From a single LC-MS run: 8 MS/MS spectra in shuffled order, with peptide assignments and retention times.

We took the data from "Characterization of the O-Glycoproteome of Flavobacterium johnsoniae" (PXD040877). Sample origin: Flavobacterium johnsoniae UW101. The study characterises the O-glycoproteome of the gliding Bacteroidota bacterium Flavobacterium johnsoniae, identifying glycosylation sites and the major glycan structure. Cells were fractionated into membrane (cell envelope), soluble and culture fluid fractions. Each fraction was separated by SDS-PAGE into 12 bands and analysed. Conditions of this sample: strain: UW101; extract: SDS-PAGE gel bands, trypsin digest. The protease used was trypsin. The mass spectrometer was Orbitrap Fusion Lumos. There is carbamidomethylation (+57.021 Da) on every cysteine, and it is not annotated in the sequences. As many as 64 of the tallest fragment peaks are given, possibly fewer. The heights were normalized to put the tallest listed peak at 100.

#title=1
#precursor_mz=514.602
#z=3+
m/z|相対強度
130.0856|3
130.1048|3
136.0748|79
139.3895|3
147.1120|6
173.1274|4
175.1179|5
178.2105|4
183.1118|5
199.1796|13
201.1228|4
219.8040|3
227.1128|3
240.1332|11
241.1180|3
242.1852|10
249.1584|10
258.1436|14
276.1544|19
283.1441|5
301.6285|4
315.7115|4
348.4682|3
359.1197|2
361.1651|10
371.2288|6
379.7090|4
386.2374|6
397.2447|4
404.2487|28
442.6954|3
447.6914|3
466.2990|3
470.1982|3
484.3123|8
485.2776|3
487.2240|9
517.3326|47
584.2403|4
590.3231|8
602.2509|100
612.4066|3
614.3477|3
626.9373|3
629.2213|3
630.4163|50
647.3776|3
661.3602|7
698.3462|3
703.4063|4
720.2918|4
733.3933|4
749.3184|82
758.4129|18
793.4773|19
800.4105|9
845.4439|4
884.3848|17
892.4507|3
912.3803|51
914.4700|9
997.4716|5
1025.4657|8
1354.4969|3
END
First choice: SRQDDFYIIKEK
Certainty: 0.99
Marked peaks:
147.1120 → y1
276.1544 → y2
404.2487 → y3
517.3326 → y4
630.4163 → y5
315.7115 → y5++
793.4773 → y6
397.2447 → y6++
487.2240 → b4
602.2509 → b5
301.6285 → b5++
749.3184 → b6
912.3803 → b7
1025.4657 → b8
698.3462 → b11++
130.0856 → y1-NH3
258.1436 → y2-H2O
386.2374 → y3-H2O
612.4066 → y5-H2O
227.1128 → b2-NH3
470.1982 → b4-NH3
584.2403 → b5-H2O
447.6914 → b7-H2O++
884.3848 → a7
997.4716 → a8
242.1852 → internal-IK
359.1197 → internal-QDD
371.2288 → internal-IKE
484.3123 → internal-IIKE
136.0748 → immonium Y
RT (min): 27.9

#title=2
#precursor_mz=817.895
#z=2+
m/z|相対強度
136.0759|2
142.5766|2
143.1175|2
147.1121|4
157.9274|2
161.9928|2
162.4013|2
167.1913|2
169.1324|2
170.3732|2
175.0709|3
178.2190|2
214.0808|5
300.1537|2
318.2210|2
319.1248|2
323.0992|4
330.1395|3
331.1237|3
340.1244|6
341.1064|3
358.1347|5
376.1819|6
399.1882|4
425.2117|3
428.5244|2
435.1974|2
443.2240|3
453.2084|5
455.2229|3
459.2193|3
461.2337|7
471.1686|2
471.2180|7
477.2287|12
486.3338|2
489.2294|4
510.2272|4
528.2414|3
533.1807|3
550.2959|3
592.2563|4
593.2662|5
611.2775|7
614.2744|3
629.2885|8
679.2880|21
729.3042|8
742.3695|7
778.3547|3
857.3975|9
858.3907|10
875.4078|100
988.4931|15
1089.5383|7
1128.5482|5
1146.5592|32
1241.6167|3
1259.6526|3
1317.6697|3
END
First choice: SSGSGLGTIPVSDTNDK
Certainty: 0.99
Marked peaks:
147.1121 → y1
376.1819 → y3
477.2287 → y4
592.2563 → y5
679.2880 → y6
778.3547 → y7
875.4078 → y8
988.4931 → y9
1089.5383 → y10
1146.5592 → y11
1259.6526 → y12
175.0709 → b2
319.1248 → b4
489.2294 → b6
459.2193 → y4-H2O
857.3975 → y8-H2O
1128.5482 → y11-H2O
214.0808 → b3-H2O
358.1347 → b5-H2O
471.2180 → b6-H2O
528.2414 → b7-H2O
629.2885 → b8-H2O
742.3695 → b9-H2O
461.2337 → a6
331.1237 → internal-DTN
399.1882 → internal-PVSD
614.2744 → internal-PVSDTN
RT (min): 31.6

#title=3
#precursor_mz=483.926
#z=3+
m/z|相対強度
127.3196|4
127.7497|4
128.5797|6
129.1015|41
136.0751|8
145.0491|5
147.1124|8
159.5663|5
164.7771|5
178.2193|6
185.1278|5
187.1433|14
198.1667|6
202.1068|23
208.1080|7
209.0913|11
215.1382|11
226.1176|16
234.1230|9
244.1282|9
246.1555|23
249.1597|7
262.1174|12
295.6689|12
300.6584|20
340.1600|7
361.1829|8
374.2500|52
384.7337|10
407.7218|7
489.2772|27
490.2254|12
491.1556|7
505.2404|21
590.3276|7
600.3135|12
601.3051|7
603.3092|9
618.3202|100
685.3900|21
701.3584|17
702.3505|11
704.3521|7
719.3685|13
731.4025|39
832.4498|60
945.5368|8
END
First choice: DKNFLTIEDARK
Certainty: 0.99
Marked peaks:
147.1124 → y1
374.2500 → y3
489.2772 → y4
731.4025 → y6
945.5368 → y8
244.1282 → b2
505.2404 → b4
618.3202 → b5
719.3685 → b6
832.4498 → b7
129.1015 → y1-H2O
226.1176 → b2-H2O
340.1600 → b3-H2O
600.3135 → b5-H2O
300.6584 → b5-H2O++
701.3584 → b6-H2O
702.3505 → b6-NH3
407.7218 → b7-H2O++
590.3276 → a5
187.1433 → internal-LT-CO
215.1382 → internal-LT
234.1230 → internal-NF-CO
262.1174 → internal-NF
RT (min): 28.2

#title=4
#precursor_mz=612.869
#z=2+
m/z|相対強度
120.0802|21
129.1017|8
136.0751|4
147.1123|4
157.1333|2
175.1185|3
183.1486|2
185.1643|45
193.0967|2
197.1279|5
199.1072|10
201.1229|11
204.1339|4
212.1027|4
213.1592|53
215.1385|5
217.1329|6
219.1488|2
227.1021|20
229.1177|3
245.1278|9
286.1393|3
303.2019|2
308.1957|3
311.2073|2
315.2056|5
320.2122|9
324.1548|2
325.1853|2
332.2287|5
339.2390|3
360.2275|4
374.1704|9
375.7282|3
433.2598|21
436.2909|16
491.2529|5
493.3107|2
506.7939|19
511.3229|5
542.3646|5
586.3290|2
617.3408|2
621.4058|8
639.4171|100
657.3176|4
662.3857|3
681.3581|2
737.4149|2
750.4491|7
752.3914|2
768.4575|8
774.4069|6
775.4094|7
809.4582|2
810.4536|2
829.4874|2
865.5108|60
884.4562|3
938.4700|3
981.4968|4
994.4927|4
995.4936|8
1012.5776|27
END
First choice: IVFPEPPIKGK
Certainty: 0.99
Marked peaks:
147.1123 → y1
204.1339 → y2
332.2287 → y3
542.3646 → y5
639.4171 → y6
320.2122 → y6++
768.4575 → y7
865.5108 → y8
433.2598 → y8++
1012.5776 → y9
506.7939 → y9++
213.1592 → b2
360.2275 → b3
129.1017 → y1-H2O
315.2056 → y3-NH3
750.4491 → y7-H2O
375.7282 → y7-H2O++
185.1643 → a2
199.1072 → internal-PE-CO
217.1329 → internal-FP-CO
227.1021 → internal-PE
245.1278 → internal-FP
308.1957 → internal-PPI
324.1548 → internal-PEP
339.2390 → internal-PIK
374.1704 → internal-FPE
436.2909 → internal-PPIK
493.3107 → internal-PPIKG
662.3857 → internal-PEPPIK
120.0802 → immonium F
RT (min): 33.1

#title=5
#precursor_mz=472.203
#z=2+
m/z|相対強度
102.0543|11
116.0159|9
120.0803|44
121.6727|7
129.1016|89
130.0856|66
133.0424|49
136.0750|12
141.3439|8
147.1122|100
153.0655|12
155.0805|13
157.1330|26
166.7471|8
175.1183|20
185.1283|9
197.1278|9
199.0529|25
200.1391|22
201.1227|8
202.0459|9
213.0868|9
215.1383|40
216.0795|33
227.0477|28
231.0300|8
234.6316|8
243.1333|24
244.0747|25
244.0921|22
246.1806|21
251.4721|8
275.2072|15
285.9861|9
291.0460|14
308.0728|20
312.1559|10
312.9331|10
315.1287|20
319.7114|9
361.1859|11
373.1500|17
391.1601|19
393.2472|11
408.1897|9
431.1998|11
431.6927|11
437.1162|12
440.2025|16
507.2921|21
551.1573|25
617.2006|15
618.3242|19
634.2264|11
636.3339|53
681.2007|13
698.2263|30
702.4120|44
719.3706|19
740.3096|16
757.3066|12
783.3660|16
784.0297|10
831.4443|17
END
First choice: CM[Oxidation]ENFVK
Certainty: 0.99
Marked peaks:
147.1122 → y1
246.1806 → y2
393.2472 → y3
507.2921 → y4
636.3339 → y5
783.3660 → y6
308.0728 → b2
437.1162 → b3
551.1573 → b4
698.2263 → b5
129.1016 → y1-H2O
130.0856 → y1-NH3
618.3242 → y5-H2O
719.3706 → y6-CH4SO
244.0747 → b2-CH4SO
634.2264 → b5-CH4SO
681.2007 → b5-NH3
133.0424 → a1
440.2025 → prec-CH4SO++
361.1859 → internal-NFV
373.1500 → internal-ENF-H2O
391.1601 → internal-ENF
102.0543 → immonium E
120.0803 → immonium F
RT (min): 23.3

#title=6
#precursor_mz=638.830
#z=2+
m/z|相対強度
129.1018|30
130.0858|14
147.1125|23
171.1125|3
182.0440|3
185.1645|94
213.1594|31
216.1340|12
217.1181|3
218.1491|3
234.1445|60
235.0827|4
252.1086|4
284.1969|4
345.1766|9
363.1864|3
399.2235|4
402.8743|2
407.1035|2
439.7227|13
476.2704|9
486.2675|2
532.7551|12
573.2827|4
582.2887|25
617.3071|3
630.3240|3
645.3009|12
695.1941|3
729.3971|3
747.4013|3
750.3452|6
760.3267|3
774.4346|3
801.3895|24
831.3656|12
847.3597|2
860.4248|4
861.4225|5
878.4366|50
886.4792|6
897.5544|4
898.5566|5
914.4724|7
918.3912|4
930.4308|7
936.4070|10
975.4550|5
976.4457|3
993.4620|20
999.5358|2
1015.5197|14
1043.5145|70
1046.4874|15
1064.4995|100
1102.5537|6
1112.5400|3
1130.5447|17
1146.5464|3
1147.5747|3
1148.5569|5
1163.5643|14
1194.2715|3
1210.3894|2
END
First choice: LVADMRDIESK
Certainty: 0.99
Marked peaks:
147.1125 → y1
234.1445 → y2
363.1864 → y3
476.2704 → y4
747.4013 → y6
878.4366 → y7
439.7227 → y7++
993.4620 → y8
1064.4995 → y9
532.7551 → y9++
1163.5643 → y10
582.2887 → y10++
213.1594 → b2
284.1969 → b3
399.2235 → b4
801.3895 → b7
914.4724 → b8
1043.5145 → b9
1130.5447 → b10
129.1018 → y1-H2O
130.0858 → y1-NH3
216.1340 → y2-H2O
217.1181 → y2-NH3
345.1766 → y3-H2O
573.2827 → y5-H2O
860.4248 → y7-H2O
975.4550 → y8-H2O
976.4457 → y8-NH3
1046.4874 → y9-H2O
1146.5464 → y10-NH3
1112.5400 → b10-H2O
185.1645 → a2
886.4792 → a8
1015.5197 → a9
1102.5537 → a10
630.3240 → prec-NH3++
171.1125 → internal-VA
RT (min): 29.3

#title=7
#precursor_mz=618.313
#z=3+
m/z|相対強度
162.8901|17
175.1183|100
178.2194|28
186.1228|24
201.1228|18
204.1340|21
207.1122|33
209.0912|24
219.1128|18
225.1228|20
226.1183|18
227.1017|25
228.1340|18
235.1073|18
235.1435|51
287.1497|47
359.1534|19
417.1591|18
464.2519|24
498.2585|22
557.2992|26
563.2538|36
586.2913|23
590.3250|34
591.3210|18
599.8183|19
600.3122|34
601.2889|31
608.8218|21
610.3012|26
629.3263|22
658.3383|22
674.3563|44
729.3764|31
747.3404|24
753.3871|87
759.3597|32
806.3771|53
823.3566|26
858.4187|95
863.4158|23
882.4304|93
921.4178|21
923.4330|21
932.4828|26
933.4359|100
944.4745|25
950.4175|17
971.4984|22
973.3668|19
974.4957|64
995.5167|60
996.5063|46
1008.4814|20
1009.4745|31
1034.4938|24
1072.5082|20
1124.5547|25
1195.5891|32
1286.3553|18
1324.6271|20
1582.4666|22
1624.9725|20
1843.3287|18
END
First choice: KLSAEEAEIEYARSEK
Certainty: 0.99
Marked peaks:
590.3250 → y5
753.3871 → y6
882.4304 → y7
995.5167 → y8
498.2585 → y8++
1124.5547 → y9
1195.5891 → y10
1324.6271 → y11
806.3771 → y14++
658.3383 → b6
729.3764 → b7
858.4187 → b8
971.4984 → b9
287.1497 → y5-NH3++
417.1591 → internal-SAEE
RT (min): 27.2

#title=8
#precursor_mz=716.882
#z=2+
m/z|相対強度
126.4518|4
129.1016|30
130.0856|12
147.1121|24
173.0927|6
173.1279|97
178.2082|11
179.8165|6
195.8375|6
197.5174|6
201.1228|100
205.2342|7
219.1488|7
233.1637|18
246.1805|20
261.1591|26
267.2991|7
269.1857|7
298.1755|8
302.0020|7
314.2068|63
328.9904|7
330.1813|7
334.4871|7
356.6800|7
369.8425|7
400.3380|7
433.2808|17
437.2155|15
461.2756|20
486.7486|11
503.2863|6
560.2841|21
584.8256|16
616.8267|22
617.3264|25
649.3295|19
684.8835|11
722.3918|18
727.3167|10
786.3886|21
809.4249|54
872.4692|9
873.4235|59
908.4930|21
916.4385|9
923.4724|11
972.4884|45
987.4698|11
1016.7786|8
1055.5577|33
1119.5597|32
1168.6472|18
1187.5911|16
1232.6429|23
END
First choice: TVLFVSHNM[Oxidation]AAVK
Certainty: 0.99
Marked peaks:
147.1121 → y1
246.1805 → y2
649.3295 → y6
786.3886 → y7
873.4235 → y8
437.2155 → y8++
972.4884 → y9
486.7486 → y9++
1119.5597 → y10
560.2841 → y10++
1232.6429 → y11
616.8267 → y11++
201.1228 → b2
314.2068 → b3
461.2756 → b4
1187.5911 → b11
129.1016 → y1-H2O
130.0856 → y1-NH3
722.3918 → y7-CH4SO
809.4249 → y8-CH4SO
908.4930 → y9-CH4SO
1055.5577 → y10-CH4SO
1168.6472 → y11-CH4SO
584.8256 → y11-CH4SO++
173.1279 → a2
433.2808 → a4
684.8835 → prec-CH4SO++
233.1637 → internal-LF-CO
261.1591 → internal-LF
617.3264 → y11++ 13C
RT (min): 27.8